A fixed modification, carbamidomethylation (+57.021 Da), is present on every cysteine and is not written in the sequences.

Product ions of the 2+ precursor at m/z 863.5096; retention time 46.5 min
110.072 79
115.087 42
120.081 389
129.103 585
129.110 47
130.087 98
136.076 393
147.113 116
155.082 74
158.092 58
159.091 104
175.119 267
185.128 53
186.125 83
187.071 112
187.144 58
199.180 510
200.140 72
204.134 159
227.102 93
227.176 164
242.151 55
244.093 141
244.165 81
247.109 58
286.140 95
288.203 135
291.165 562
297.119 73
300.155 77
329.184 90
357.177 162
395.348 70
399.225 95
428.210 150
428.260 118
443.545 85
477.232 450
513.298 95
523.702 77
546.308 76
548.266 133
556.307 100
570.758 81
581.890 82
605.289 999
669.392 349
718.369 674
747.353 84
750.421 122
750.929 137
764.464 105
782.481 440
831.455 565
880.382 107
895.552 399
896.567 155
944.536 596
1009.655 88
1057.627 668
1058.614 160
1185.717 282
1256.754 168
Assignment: (ac)-AAKEVKLLLLGAGESGK - 99%
PTMs: acetylation on the N-terminus
Formula: C77H136N20O24
Calculated mass: 1725.0036 Da
Mass error: +0.6 ppm
Intensity explained: 65%
Precursor neutral mass: 1725.005 Da
Order not fixed by the main ion series: A1-V5, G13-E14
Assignments:
mz,ion
147.113,y1 +K
204.134,y2 +G
291.165,y3 +S
477.232,y5 +GE
548.266,y6 +A
605.289,y7 +G
718.369,y8 +L
831.455,y9 +L
944.536,y10 +L
1057.627,y11 +L
1185.717,y12 +K
669.392,b6
782.481,b7 +L
895.552,b8 +L
129.103,y1-H2O
130.087,y1-NH3
186.125,y2-H2O
764.464,b7-H2O
187.071,internal-GE
199.180,internal-LL-CO
200.140,internal-AK
227.176,internal-LL
242.151,internal-LGA
329.184,internal-AKE

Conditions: Origin (species): Homo sapiens. Cleavage enzyme: trypsin. MS2 fragmentation method: HCD.